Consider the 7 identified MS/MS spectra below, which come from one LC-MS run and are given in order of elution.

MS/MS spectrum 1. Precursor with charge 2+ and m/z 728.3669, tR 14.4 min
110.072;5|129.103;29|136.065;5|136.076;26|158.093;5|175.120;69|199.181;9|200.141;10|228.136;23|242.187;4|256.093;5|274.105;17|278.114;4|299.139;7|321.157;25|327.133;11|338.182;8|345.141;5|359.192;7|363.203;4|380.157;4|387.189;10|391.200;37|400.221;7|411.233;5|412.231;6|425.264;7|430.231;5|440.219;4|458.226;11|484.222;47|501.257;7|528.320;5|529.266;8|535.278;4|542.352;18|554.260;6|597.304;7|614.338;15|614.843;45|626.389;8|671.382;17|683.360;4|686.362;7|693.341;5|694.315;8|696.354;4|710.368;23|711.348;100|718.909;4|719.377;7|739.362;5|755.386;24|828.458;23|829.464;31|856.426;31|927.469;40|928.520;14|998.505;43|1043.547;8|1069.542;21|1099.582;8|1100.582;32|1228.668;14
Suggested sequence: ASDLAAATGTGDIHR - firm
Modifications: none
Chemical formula: C59H98N20O23
Share of listed intensity explained: 31%
Bond coverage: 8 of 14
Residues whose order the peaks leave open: A1-D3, G9-D12, I13-H14
Interpreted peaks:
110.072;5 "imm H"|129.103;29 "?"|136.065;5 "?"|136.076;26 "?"|158.093;5 "y1-NH3"|175.120;69 "y1"|199.181;9 "?"|200.141;10 "?"|228.136;23 "?"|242.187;4 "?"|256.093;5 "b3-H2O"|274.105;17 "b3"|278.114;4 "?"|299.139;7 "?"|321.157;25 "?"|327.133;11 "?"|338.182;8 "?"|345.141;5 "?"|359.192;7 "a4"|363.203;4 "?"|380.157;4 "?"|387.189;10 "b4"|391.200;37 "?"|400.221;7 "?"|411.233;5 "?"|412.231;6 "?"|425.264;7 "y3"|430.231;5 "a5"|440.219;4 "b5-H2O"|458.226;11 "b5"|484.222;47 "?"|501.257;7 "?"|528.320;5 "?"|529.266;8 "b6"|535.278;4 "y11++"|542.352;18 "?"|554.260;6 "?"|597.304;7 "?"|614.338;15 "?"|614.843;45 "?"|626.389;8 "?"|671.382;17 "?"|683.360;4 "?"|686.362;7 "?"|693.341;5 "?"|694.315;8 "?"|696.354;4 "?"|710.368;23 "?"|711.348;100 "?"|718.909;4 "?"|719.377;7 "?"|739.362;5 "?"|755.386;24 "y7"|828.458;23 "?"|829.464;31 "?"|856.426;31 "y8"|927.469;40 "y9"|928.520;14 "?"|998.505;43 "y10"|1043.547;8 "?"|1069.542;21 "y11"|1099.582;8 "?"|1100.582;32 "?"|1228.668;14 "?"

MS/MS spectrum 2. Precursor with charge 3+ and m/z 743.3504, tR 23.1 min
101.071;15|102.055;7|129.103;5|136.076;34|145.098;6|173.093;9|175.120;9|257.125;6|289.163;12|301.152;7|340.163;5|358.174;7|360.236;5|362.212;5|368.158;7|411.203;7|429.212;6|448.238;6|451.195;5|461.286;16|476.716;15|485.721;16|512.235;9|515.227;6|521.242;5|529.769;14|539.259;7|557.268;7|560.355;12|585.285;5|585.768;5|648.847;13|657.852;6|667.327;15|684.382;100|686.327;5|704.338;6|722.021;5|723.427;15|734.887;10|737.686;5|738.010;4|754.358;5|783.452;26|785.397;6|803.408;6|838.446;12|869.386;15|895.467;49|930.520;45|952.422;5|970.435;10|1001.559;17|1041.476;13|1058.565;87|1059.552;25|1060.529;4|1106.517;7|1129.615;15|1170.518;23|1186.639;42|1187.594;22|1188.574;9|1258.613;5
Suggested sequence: M[Oxidation]RYSISDTAEYGDYVTGKR - firm
Modifications: oxidation on M1
Chemical formula: C95H146N26O34S
Share of listed intensity explained: 35%
Bond coverage: 13 of 18
Residues whose order the peaks leave open: M1-I5, G17-K18
Interpreted peaks:
101.071;15 "?"|102.055;7 "imm E"|129.103;5 "?"|136.076;34 "imm Y"|145.098;6 "?"|173.093;9 "?"|175.120;9 "y1"|257.125;6 "?"|289.163;12 "?"|301.152;7 "?"|340.163;5 "?"|358.174;7 "?"|360.236;5 "y3"|362.212;5 "y6++"|368.158;7 "?"|411.203;7 "?"|429.212;6 "?"|448.238;6 "y8++"|451.195;5 "?"|461.286;16 "y4"|476.716;15 "b8-H2O++"|485.721;16 "b8++"|512.235;9 "b9-H2O++"|515.227;6 "?"|521.242;5 "b9++"|529.769;14 "y9++"|539.259;7 "?"|557.268;7 "?"|560.355;12 "y5"|585.285;5 "y10-H2O++"|585.768;5 "?"|648.847;13 "?"|657.852;6 "?"|667.327;15 "b5"|684.382;100 "?"|686.327;5 "?"|704.338;6 "?"|722.021;5 "p-CH4SO+++"|723.427;15 "?"|734.887;10 "?"|737.686;5 "?"|738.010;4 "?"|754.358;5 "b6"|783.452;26 "?"|785.397;6 "?"|803.408;6 "?"|838.446;12 "y7"|869.386;15 "b7"|895.467;49 "y8"|930.520;45 "?"|952.422;5 "b8-H2O"|970.435;10 "b8"|1001.559;17 "?"|1041.476;13 "b9"|1058.565;87 "?"|1059.552;25 "?"|1060.529;4 "?"|1106.517;7 "b10-CH4SO"|1129.615;15 "?"|1170.518;23 "b10"|1186.639;42 "?"|1187.594;22 "?"|1188.574;9 "?"|1258.613;5 "y11"
Probably mixed in: TAQGAGAFVPQAVGGR, charge 2, m/z 743.90; its peaks: b2 173.093, y3 289.163, b3 301.152, b4 358.174, b5 429.212, b7 557.268, y7 684.382, b8 704.338, y8 783.452, b9 803.408, y9 930.520, y10 1001.559, y12 1129.615, y13 1186.639

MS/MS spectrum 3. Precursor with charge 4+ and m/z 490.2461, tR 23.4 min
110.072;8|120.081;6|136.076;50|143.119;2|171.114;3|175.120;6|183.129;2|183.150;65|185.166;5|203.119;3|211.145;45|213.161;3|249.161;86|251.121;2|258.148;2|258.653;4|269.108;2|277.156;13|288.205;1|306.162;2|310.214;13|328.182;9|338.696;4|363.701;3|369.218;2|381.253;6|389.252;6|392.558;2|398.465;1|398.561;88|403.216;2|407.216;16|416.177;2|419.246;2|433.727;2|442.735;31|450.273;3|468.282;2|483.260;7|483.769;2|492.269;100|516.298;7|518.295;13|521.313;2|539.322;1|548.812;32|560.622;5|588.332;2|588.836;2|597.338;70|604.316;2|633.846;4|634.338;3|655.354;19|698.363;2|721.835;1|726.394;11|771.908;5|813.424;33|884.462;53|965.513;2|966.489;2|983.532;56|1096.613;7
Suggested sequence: FMHFEGAIRHESPLMR - good
Modifications: none
Chemical formula: C87H132N26O22S2
Share of listed intensity explained: 5%
Bond coverage: 8 of 15
Residues whose order the peaks leave open: F1-M2, G6-S12
Interpreted peaks:
110.072;8 "imm H"|120.081;6 "imm F"|136.076;50 "?"|143.119;2 "?"|171.114;3 "?"|175.120;6 "y1"|183.129;2 "?"|183.150;65 "?"|185.166;5 "?"|203.119;3 "?"|211.145;45 "?"|213.161;3 "?"|249.161;86 "?"|251.121;2 "a2"|258.148;2 "?"|258.653;4 "y4++"|269.108;2 "?"|277.156;13 "?"|288.205;1 "?"|306.162;2 "y2"|310.214;13 "?"|328.182;9 "?"|338.696;4 "?"|363.701;3 "?"|369.218;2 "?"|381.253;6 "?"|389.252;6 "?"|392.558;2 "?"|398.465;1 "?"|398.561;88 "?"|403.216;2 "?"|407.216;16 "?"|416.177;2 "b3"|419.246;2 "y3"|433.727;2 "?"|442.735;31 "?"|450.273;3 "?"|468.282;2 "?"|483.260;7 "?"|483.769;2 "?"|492.269;100 "?"|516.298;7 "y4"|518.295;13 "?"|521.313;2 "?"|539.322;1 "?"|548.812;32 "?"|560.622;5 "y14+++"|588.332;2 "?"|588.836;2 "?"|597.338;70 "?"|604.316;2 "?"|633.846;4 "y11++"|634.338;3 "?"|655.354;19 "?"|698.363;2 "y12++"|721.835;1 "b12++"|726.394;11 "?"|771.908;5 "?"|813.424;33 "?"|884.462;53 "?"|965.513;2 "?"|966.489;2 "?"|983.532;56 "?"|1096.613;7 "?"
Probably mixed in: YIPIVASAHETIR, charge 3, m/z 490.61; its peaks: b2 277.156, y2 288.205, y3 389.252, y4 518.295, y5 655.354, y6 726.394, y7 813.424, y8 884.462, y9 983.532, y10 1096.613

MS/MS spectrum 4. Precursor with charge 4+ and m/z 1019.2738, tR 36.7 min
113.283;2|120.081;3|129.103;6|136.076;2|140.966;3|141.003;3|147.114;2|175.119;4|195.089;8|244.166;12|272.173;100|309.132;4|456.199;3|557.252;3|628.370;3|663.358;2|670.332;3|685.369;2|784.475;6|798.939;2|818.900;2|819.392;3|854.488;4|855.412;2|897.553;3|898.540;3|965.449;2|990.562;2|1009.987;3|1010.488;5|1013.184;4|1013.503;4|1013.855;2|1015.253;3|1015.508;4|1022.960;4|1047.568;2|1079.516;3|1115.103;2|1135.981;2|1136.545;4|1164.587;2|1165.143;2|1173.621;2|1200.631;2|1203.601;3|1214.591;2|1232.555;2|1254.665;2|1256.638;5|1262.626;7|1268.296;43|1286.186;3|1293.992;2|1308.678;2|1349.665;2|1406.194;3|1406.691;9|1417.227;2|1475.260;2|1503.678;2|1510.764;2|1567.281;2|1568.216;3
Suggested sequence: GHNFTLNADFDKVDTAAYDALVVPGGRAPEYIRLDPR - good
Modifications: none
Chemical formula: C182H277N51O56
Share of listed intensity explained: 53%
Bond coverage: 11 of 36
Residues whose order the peaks leave open: G1-H2, N7-A8, D9-D11, K12-Y18, D19-V23, P24-D35
Interpreted peaks:
113.283;2 "?"|120.081;3 "imm F"|129.103;6 "?"|136.076;2 "imm Y"|140.966;3 "?"|141.003;3 "?"|147.114;2 "?"|175.119;4 "y1"|195.089;8 "b2"|244.166;12 "?"|272.173;100 "y2"|309.132;4 "b3"|456.199;3 "b4"|557.252;3 "b5"|628.370;3 "?"|663.358;2 "?"|670.332;3 "b6"|685.369;2 "?"|784.475;6 "?"|798.939;2 "y14++"|818.900;2 "?"|819.392;3 "?"|854.488;4 "?"|855.412;2 "b8"|897.553;3 "?"|898.540;3 "?"|965.449;2 "?"|990.562;2 "?"|1009.987;3 "?"|1010.488;5 "?"|1013.184;4 "?"|1013.503;4 "?"|1013.855;2 "?"|1015.253;3 "?"|1015.508;4 "?"|1022.960;4 "?"|1047.568;2 "y19++"|1079.516;3 "?"|1115.103;2 "?"|1135.981;2 "?"|1136.545;4 "?"|1164.587;2 "?"|1165.143;2 "?"|1173.621;2 "?"|1200.631;2 "?"|1203.601;3 "?"|1214.591;2 "?"|1232.555;2 "b11"|1254.665;2 "?"|1256.638;5 "?"|1262.626;7 "?"|1268.296;43 "b35+++"|1286.186;3 "?"|1293.992;2 "y35+++"|1308.678;2 "?"|1349.665;2 "?"|1406.194;3 "?"|1406.691;9 "?"|1417.227;2 "?"|1475.260;2 "?"|1503.678;2 "?"|1510.764;2 "?"|1567.281;2 "?"|1568.216;3 "?"

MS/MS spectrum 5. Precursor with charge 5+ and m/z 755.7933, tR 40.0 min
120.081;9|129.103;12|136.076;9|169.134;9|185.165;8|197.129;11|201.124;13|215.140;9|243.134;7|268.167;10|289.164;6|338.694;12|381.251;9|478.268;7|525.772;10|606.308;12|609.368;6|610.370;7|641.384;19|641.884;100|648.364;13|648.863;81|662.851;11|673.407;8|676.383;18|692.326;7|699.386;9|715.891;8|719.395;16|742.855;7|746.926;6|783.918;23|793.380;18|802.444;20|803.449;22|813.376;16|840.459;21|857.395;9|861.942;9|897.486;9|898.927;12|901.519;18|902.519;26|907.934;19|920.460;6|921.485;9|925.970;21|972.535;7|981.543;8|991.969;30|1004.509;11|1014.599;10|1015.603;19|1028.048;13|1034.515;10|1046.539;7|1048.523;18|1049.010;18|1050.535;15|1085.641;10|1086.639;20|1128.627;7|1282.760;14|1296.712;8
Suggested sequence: TVRPEDDPFVEHYQTPAILEILYKEDPEFRK - good
Modifications: none
Chemical formula: C173H260N42O53
Share of listed intensity explained: 29%
Bond coverage: 13 of 30
Residues whose order the peaks leave open: T1-V2, R3-D7, P8-Y13, P16-A17, Y23-K24, E25-D26, P27-K31
Interpreted peaks:
120.081;9 "imm F"|129.103;12 "y1-H2O"|136.076;9 "imm Y"|169.134;9 "?"|185.165;8 "?"|197.129;11 "?"|201.124;13 "b2"|215.140;9 "?"|243.134;7 "?"|268.167;10 "?"|289.164;6 "?"|338.694;12 "y5++"|381.251;9 "?"|478.268;7 "?"|525.772;10 "?"|606.308;12 "y9++"|609.368;6 "?"|610.370;7 "?"|641.384;19 "?"|641.884;100 "?"|648.364;13 "?"|648.863;81 "?"|662.851;11 "y10++"|673.407;8 "?"|676.383;18 "y5"|692.326;7 "?"|699.386;9 "?"|715.891;8 "?"|719.395;16 "y11++"|742.855;7 "?"|746.926;6 "?"|783.918;23 "y12++"|793.380;18 "b13++"|802.444;20 "?"|803.449;22 "?"|813.376;16 "b7"|840.459;21 "y13++"|857.395;9 "b14++"|861.942;9 "?"|897.486;9 "?"|898.927;12 "b15-H2O++"|901.519;18 "?"|902.519;26 "?"|907.934;19 "b15++"|920.460;6 "y7"|921.485;9 "?"|925.970;21 "?"|972.535;7 "y16-NH3++"|981.543;8 "?"|991.969;30 "b17++"|1004.509;11 "?"|1014.599;10 "?"|1015.603;19 "?"|1028.048;13 "?"|1034.515;10 "?"|1046.539;7 "?"|1048.523;18 "?"|1049.010;18 "?"|1050.535;15 "?"|1085.641;10 "?"|1086.639;20 "?"|1128.627;7 "?"|1282.760;14 "?"|1296.712;8 "?"
Probably mixed in: EVPVALVETAIVGGR, charge 2, m/z 755.44; its peaks: y3 289.164, b6 609.368, y7 673.407, y8 802.444, y9 901.519, y10 1014.599, y11 1085.641

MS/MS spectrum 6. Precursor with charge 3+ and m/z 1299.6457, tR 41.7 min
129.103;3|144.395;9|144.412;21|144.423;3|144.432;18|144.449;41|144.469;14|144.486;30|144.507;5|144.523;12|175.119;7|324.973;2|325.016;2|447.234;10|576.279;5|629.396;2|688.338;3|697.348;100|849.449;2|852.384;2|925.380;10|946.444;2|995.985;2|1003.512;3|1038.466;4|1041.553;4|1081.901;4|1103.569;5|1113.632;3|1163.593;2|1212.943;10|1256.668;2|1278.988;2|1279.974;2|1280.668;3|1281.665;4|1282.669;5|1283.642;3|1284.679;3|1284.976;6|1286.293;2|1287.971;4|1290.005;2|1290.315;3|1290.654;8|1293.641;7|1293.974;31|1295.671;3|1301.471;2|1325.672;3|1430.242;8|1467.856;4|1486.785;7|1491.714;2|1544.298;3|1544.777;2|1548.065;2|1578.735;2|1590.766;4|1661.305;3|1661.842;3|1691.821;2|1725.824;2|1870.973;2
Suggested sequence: MEYTERDLPLSLNEAEVVVLSDGTQVRFEESGGAR - good
Modifications: none
Chemical formula: C166H266N46O60S
Share of listed intensity explained: 48%
Bond coverage: 12 of 34
Residues whose order the peaks leave open: M1-R6, P9-S11, L12-E14, A15-E16, V18-D22, G23-R27, F28-E29, S31-A34
Interpreted peaks:
129.103;3 "?"|144.395;9 "?"|144.412;21 "?"|144.423;3 "?"|144.432;18 "?"|144.449;41 "?"|144.469;14 "?"|144.486;30 "?"|144.507;5 "?"|144.523;12 "?"|175.119;7 "y1"|324.973;2 "?"|325.016;2 "?"|447.234;10 "y5"|576.279;5 "y6"|629.396;2 "?"|688.338;3 "y13-H2O++"|697.348;100 "y13++"|849.449;2 "?"|852.384;2 "y8"|925.380;10 "b7"|946.444;2 "b16++"|995.985;2 "b17++"|1003.512;3 "y19++"|1038.466;4 "b8"|1041.553;4 "?"|1081.901;4 "?"|1103.569;5 "y21++"|1113.632;3 "?"|1163.593;2 "?"|1212.943;10 "?"|1256.668;2 "?"|1278.988;2 "?"|1279.974;2 "?"|1280.668;3 "?"|1281.665;4 "y24++"|1282.669;5 "?"|1283.642;3 "?"|1284.679;3 "?"|1284.976;6 "?"|1286.293;2 "?"|1287.971;4 "?"|1290.005;2 "?"|1290.315;3 "?"|1290.654;8 "?"|1293.641;7 "p-H2O+++"|1293.974;31 "p-NH3+++"|1295.671;3 "?"|1301.471;2 "?"|1325.672;3 "?"|1430.242;8 "y27++"|1467.856;4 "?"|1486.785;7 "y28++"|1491.714;2 "y14-NH3"|1544.298;3 "y29++"|1544.777;2 "b13-H2O"|1548.065;2 "?"|1578.735;2 "y15-NH3"|1590.766;4 "?"|1661.305;3 "b29++"|1661.842;3 "?"|1691.821;2 "b14"|1725.824;2 "b30++"|1870.973;2 "?"

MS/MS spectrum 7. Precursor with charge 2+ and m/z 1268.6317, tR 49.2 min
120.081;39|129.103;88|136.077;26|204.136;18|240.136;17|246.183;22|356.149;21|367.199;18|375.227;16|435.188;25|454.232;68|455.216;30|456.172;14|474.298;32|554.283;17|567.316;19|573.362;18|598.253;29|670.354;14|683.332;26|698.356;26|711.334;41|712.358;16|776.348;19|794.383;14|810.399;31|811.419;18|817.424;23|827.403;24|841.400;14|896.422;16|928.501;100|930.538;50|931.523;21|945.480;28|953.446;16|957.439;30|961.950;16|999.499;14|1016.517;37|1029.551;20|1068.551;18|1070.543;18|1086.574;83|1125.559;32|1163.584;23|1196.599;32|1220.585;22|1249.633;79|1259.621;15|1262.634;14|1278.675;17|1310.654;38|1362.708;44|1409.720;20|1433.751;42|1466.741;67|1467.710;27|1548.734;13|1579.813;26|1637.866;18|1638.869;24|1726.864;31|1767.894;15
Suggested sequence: AAYEYLVM[Oxidation]LGVNAGQLEMISYGK - firm
Modifications: oxidation on M8
Chemical formula: C114H178N26O35S2
Share of listed intensity explained: 40%
Bond coverage: 17 of 22
Residues whose order the peaks leave open: A1-E4, Q15-L16, G22-K23
Interpreted peaks:
120.081;39 "?"|129.103;88 "y1-H2O"|136.077;26 "imm Y"|204.136;18 "y2"|240.136;17 "?"|246.183;22 "?"|356.149;21 "?"|367.199;18 "y3"|375.227;16 "?"|435.188;25 "b4"|454.232;68 "y4"|455.216;30 "?"|456.172;14 "?"|474.298;32 "?"|554.283;17 "?"|567.316;19 "y5"|573.362;18 "?"|598.253;29 "b5"|670.354;14 "?"|683.332;26 "?"|698.356;26 "y6"|711.334;41 "b6"|712.358;16 "?"|776.348;19 "?"|794.383;14 "?"|810.399;31 "b7"|811.419;18 "?"|817.424;23 "?"|827.403;24 "y7"|841.400;14 "?"|896.422;16 "?"|928.501;100 "?"|930.538;50 "?"|931.523;21 "?"|945.480;28 "?"|953.446;16 "?"|957.439;30 "b8"|961.950;16 "?"|999.499;14 "?"|1016.517;37 "?"|1029.551;20 "?"|1068.551;18 "y9"|1070.543;18 "b9"|1086.574;83 "?"|1125.559;32 "y10"|1163.584;23 "?"|1196.599;32 "y11"|1220.585;22 "?"|1249.633;79 "?"|1259.621;15 "p-H2O++"|1262.634;14 "?"|1278.675;17 "?"|1310.654;38 "y12"|1362.708;44 "?"|1409.720;20 "y13"|1433.751;42 "?"|1466.741;67 "y14"|1467.710;27 "?"|1548.734;13 "?"|1579.813;26 "y15"|1637.866;18 "?"|1638.869;24 "?"|1726.864;31 "y16"|1767.894;15 "?"

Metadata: Organisms in this study: Nitratidesulfovibrio vulgaris str. Hildenborough and Methanococcus maripaludis S2. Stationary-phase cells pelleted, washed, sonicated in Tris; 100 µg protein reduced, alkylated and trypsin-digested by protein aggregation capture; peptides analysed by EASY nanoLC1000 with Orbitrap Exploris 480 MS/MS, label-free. Protein cleavage by trypsin. Instrument = Orbitrap Exploris 480; fragmentation = HCD.